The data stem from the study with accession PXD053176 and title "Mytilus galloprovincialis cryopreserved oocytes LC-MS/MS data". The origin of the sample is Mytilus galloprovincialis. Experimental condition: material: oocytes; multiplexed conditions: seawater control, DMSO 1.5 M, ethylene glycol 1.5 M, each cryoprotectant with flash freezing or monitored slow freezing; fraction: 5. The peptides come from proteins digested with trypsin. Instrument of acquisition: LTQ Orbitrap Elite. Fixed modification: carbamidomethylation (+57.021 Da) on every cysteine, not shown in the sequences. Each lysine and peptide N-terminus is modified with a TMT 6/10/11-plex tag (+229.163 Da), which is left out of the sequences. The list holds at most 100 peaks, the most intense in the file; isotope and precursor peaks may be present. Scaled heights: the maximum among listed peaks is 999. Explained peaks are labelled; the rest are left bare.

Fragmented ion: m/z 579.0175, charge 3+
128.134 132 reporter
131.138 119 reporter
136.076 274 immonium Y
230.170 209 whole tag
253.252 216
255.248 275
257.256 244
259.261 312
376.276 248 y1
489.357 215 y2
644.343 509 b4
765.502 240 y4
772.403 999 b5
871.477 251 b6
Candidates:
- GLEDQVVYLLK (confident, 99%)
Mods: only the fixed ones; Mass error: -1.5 ppm; Protein match: Poly [ADP-ribose] polymerase (MGAL_10B032600, A0A8B6CYA7); Location: 355-365; Taxon: Mytilus galloprovincialis; Measured neutral mass: 1734.031 Da; Residues whose order the peaks leave open: G1-D4, Y8-L9